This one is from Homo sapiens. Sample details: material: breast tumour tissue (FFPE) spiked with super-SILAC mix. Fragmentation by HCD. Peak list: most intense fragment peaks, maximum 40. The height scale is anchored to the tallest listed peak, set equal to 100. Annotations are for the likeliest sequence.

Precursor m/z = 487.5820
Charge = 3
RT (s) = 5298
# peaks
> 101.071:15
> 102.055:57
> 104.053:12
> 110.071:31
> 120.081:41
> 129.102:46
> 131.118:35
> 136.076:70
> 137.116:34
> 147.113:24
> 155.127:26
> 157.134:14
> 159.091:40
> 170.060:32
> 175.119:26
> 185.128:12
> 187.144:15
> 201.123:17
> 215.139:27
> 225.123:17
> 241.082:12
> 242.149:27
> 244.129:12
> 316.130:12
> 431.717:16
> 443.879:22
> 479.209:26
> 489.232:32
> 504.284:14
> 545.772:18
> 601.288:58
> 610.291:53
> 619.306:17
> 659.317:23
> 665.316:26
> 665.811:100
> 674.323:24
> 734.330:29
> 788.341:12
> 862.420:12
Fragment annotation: 101.071 Q immonium, 102.055 E immonium, 175.119 y1, 201.123 internal-SL, 225.123 b2-17, 242.149 b2, 244.129 y4-17^2+, 431.717 y7^2+, 489.232 y8^2+, 504.284 y4, 545.772 y9^2+, 601.288 y5-18, 610.291 y10^2+, 619.306 y5, 665.316 y11-18^2+, 665.811 y11-17^2+, 674.323 y11^2+, 734.330 y6, 862.420 y7
Peptide: IQELDKDDESLR 0.99
Mods: none
Elemental formula: C60H101N17O25
Theoretical neutral mass: 1459.7155 Da
Precursor mass error: +6.0 ppm
From protein: Rho GDP-dissociation inhibitor 1 (ARHGDIA, P52565)
Observed mass: 1459.724 Da
Order taken from the database: E9-L11